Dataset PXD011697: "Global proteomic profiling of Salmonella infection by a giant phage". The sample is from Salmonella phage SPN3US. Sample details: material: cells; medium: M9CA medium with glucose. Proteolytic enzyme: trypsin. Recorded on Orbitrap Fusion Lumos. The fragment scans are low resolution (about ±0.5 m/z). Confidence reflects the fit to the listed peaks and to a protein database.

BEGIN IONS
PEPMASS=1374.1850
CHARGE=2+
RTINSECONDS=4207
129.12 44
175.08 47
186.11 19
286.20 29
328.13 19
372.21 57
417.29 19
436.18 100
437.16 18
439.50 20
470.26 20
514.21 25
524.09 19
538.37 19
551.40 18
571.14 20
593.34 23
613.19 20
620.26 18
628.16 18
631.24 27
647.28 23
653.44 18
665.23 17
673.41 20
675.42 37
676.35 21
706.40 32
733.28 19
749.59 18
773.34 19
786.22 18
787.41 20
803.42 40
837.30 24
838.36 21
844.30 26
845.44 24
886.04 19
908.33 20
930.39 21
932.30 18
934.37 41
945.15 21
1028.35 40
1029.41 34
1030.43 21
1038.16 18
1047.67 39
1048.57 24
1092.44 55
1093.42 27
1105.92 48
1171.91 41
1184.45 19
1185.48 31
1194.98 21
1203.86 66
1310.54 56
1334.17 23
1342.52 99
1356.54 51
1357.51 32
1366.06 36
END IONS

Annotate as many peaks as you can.
175.08 (y1+), 436.18 (y3+), 665.23 (y5+), 837.30 (y7+), 908.33 (y8+), 1092.44 (y10+), 1105.92 (y20++), 1203.86 (y22++), 538.37 (b5+), 675.42 (b6+), 803.42 (b7+), 934.37 (b8+), 1047.67 (b9+), 1184.45 (b10+), 186.11 (a2+), 647.28 (a6+ or y5-H2O+), 437.16 (y3+ 13C), 676.35 (b6+ 13C), 1048.57 (b9+ 13C), 1093.42 (y10+ 13C)

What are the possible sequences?
NVKPVHQMLHSVGLDALATANDM(+15.99)NR (0.99)

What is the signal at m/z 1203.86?
m/z 1203.86 is assigned as y22++, that is, the last 22 residues (PVHQMLHSVGLDALATANDMNR), charge 2+.